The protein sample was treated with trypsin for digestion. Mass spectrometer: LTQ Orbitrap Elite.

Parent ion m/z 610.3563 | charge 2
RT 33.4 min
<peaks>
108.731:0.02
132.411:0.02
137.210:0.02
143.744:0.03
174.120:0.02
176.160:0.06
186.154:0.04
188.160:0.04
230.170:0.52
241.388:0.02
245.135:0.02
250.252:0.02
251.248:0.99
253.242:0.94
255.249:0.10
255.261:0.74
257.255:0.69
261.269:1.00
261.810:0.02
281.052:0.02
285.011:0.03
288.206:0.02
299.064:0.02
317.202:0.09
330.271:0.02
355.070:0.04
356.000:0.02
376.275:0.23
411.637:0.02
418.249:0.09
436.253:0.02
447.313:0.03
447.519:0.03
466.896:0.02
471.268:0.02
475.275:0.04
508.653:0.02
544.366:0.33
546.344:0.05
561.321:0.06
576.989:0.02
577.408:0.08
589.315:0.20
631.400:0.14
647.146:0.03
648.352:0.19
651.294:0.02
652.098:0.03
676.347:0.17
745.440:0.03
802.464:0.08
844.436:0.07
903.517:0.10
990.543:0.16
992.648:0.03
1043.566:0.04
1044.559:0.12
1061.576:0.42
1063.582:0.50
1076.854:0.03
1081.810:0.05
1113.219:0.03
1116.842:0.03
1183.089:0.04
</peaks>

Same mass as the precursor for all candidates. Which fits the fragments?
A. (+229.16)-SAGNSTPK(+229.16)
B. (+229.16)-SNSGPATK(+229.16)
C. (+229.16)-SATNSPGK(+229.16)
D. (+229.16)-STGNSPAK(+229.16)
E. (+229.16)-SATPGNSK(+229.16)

Answer: D
The number of matched b and y ions is 4 for A, 4 for B, 4 for C, 13 for D and 4 for E.

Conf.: 99%
Fragment matches: cleaved tag (230.17) | b1 (317.20) | y1 (376.28) | b2 (418.25) | y2 (447.31) | b3 (475.28) | y3 (544.37) | a4 (561.32) | b4 (589.32) | y4 (631.40) | a5 (648.35) | b5 (676.35) | y5 (745.44) | y6 (802.46) | b7 (844.44) | y7 (903.52)